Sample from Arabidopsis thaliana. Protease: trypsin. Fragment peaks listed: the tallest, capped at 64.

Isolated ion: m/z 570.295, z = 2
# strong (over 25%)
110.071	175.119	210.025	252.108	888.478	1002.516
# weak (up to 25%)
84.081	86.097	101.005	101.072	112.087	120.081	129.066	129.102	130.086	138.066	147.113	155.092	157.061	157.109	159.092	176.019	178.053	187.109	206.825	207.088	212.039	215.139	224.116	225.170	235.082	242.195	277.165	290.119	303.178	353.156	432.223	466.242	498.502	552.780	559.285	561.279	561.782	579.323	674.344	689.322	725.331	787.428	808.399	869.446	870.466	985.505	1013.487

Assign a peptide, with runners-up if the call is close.
HNTLLEEQR - very high

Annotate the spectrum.
86.10 Imm-L/I, 101.07 Imm-Q, 110.07 Imm-H, 112.09 Imm-R-NH3, 157.11 y1-H2O, 175.12 y1, 215.14 int(TL), 224.12 a2, 235.08 b2-NH3, 252.11 b2, 303.18 y2, 353.16 b3, 432.22 y3, 466.24 b4, 561.28 precursor-H2O++, 561.78 precursor-NH3++, 579.32 b5, 674.34 y5, 787.43 y6, 870.47 y7-H2O, 888.48 y7, 985.51 y8-NH3, 1002.52 y8

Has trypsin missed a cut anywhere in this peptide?
It has none.